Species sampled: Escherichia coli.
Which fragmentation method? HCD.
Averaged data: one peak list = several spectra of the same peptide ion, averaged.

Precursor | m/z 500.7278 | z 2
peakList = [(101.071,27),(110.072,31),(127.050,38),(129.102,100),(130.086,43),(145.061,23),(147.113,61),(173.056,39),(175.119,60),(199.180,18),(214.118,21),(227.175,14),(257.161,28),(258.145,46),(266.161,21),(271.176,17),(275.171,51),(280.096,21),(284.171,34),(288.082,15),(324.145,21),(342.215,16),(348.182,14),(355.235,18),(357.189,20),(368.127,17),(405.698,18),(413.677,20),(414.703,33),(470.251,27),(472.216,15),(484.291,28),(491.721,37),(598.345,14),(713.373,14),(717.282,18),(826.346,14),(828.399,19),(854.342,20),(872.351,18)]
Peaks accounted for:
129.10	y1-H2O
147.11	y1
130.09	y1-NH3
173.06	b2
491.72	prec-H2O 2+
284.17	y2
414.70	y6 2+
110.07	imm H
470.25	y3
145.06	a2
324.15	internal-WH
266.16	y2-H2O
357.19	y5 2+
854.34	b7
828.40	y6
717.28	b6
405.70	y6-H2O 2+
472.22	y7 2+
288.08	b3
598.35	y4
348.18	y5-H2O 2+
713.37	y5
826.35	a7
Interpretation: GDDDKWHK, probability 99%
Mods: none | Theoretical neutral mass: 999.4410 Da | Bonds covered: 7 of 7 | Protein: Putative cation transport regulator ChaB (chaB, P0AE63) | Position in protein: 67-74 | Protein's organism: Escherichia coli | Stretches of unproven order: none